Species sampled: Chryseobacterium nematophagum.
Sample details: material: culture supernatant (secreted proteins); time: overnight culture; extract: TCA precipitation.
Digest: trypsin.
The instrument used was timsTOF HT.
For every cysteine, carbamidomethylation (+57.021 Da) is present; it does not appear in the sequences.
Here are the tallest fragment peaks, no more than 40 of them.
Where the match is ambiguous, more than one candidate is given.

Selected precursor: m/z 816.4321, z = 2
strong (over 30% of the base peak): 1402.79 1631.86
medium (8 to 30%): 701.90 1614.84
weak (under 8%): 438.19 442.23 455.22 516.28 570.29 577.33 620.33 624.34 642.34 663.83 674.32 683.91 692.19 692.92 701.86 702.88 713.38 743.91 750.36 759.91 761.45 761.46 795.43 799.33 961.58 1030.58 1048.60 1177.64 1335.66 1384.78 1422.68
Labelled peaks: 438.19 b4-NH3, 442.23 int(PKES), 455.22 b4, 577.33 y5, 642.34 int(PKESTV), 701.90 y13^2, 761.45 y7, 961.58 y9, 1030.58 y10-H2O, 1048.60 y10, 1177.64 y11, 1384.78 y13-H2O, 1402.79 y13, 1631.86 precursor
Match: NDPKESTVAITSNKK
Conf.: 90%
Lower-ranked matches: none
PTMs: none
Chemical formula: C68H118N20O26
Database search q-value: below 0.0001
Protein match: Uncharacterized protein (D1632_04070, A0A3M7LF25)
Position in protein: 81-95
Species: Chryseobacterium nematophagum